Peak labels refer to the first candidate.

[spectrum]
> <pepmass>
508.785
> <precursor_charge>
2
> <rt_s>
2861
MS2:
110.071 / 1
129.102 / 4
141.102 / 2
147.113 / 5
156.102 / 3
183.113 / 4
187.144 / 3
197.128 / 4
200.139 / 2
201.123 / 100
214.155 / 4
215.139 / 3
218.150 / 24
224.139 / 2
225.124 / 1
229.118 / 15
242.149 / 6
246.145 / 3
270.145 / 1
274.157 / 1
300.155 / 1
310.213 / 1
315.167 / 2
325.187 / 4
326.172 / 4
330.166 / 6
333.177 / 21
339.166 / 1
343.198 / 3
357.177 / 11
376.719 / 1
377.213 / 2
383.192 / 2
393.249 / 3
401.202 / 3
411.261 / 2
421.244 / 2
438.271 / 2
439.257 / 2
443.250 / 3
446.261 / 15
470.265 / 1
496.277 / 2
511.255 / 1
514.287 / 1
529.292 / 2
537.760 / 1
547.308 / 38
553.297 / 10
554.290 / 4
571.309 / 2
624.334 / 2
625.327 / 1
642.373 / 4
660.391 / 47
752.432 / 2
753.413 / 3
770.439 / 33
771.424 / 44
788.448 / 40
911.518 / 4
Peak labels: 147.11 y1 +K, 218.15 y2 +A, 333.18 y3 +D, 446.26 y4 +I, 547.31 y5 +T, 274.16 y5²⁺, 660.39 y6 +L, 788.45 y7 +Q, 229.12 b2 +DI, 357.18 b3 +Q, 470.27 b4 +L, 571.31 b5 +T, 129.10 y1-H2O, 200.14 y2-H2O, 315.17 y3-H2O, 529.29 y5-H2O, 770.44 y7-H2O, 771.42 y7-NH3, 339.17 b3-H2O, 553.30 b5-H2O, 201.12 a2, 187.14 internal LT-CO, 197.13 internal LT-H2O, 214.16 internal IQ-CO, 215.14 internal LT, 242.15 internal IQ, 300.16 internal IDA, 325.19 internal QLT-H2O, 330.17 internal TID, 343.20 internal QLT, 401.20 internal TIDA, 443.25 internal LTID
Top hit: DIQLTIDAK 99%
PTMs: none; Molecular formula: C44H77N11O16; Intensity explained: 88%; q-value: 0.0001; Order taken from the database: D1-I2

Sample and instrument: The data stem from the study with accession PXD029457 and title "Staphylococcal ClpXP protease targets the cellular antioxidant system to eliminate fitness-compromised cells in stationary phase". The biological source of the sample is Staphylococcus aureus. 100 µg protein reduced (DTT), alkylated (iodoacetamide), trypsin digested, C18 cleaned; 500 ng on 50 cm PepMap C18 nanoLC, 155 min gradient; Orbitrap Fusion Lumos DDA, HCD, MS1 120k, MS2 30k. Proteins were subjected to digestion with trypsin. Measured on Orbitrap Fusion Lumos.